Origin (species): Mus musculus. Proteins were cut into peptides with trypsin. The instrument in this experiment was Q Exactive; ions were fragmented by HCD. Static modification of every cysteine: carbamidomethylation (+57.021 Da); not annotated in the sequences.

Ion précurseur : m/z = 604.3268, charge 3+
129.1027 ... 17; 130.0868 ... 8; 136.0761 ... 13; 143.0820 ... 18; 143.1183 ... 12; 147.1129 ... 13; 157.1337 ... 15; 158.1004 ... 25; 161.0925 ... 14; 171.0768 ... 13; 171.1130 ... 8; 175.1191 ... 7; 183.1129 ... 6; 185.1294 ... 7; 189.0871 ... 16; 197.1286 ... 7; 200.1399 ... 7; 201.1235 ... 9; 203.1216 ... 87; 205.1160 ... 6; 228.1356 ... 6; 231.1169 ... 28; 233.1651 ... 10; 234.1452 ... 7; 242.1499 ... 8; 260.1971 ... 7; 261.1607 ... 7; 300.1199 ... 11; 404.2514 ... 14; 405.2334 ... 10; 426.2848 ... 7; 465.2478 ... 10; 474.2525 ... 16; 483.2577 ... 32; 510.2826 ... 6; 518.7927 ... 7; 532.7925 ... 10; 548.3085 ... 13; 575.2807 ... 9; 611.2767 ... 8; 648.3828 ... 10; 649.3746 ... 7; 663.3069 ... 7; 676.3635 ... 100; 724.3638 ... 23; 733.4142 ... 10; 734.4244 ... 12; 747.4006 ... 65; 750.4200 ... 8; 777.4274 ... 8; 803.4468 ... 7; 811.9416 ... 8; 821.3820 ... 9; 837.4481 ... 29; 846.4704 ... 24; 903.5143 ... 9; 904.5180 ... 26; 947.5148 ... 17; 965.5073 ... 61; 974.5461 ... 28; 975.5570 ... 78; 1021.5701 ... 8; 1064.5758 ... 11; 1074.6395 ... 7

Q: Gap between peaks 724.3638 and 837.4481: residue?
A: The step is 113.0843; leucine or isoleucine (L/I) has residue mass 113.0841 and matches it.

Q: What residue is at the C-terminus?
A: That is lysine (K).

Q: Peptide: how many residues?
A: Its length is 18 residues.

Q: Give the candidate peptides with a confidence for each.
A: STEVGHLIQVAAGSSNLK (very strong, 99%)

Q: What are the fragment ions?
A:
m/z 129.1027: y1-H2O
m/z 130.0868: y1-NH3
m/z 143.0820: AA internal
m/z 143.1183: VA-CO internal
m/z 147.1129: y1
m/z 161.0925: a2
m/z 171.0768: b2-H2O
m/z 171.1130: VA internal
m/z 189.0871: b2
m/z 200.1399: QV-CO internal
m/z 228.1356: QV internal
m/z 242.1499: IQ internal
m/z 260.1971: y2
m/z 300.1199: b3-H2O
m/z 474.2525: b9-H2O++
m/z 483.2577: b9++
m/z 532.7925: b10++
m/z 548.3085: y5
m/z 611.2767: b6
m/z 676.3635: y7
m/z 724.3638: b7
m/z 747.4006: y8
m/z 811.9416: y16++
m/z 837.4481: b8
m/z 846.4704: y9
m/z 965.5073: b9
m/z 1064.5758: b10

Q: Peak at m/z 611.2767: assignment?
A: That peak, m/z 611.2767, is b6: the first 6 residues (STEVGH), charge 1+.

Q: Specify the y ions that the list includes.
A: y1, y2, y5, y7, y8, y9 and y16.

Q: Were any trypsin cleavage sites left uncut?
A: No site was missed.

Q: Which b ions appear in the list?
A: b2, b6, b7, b8, b9 and b10.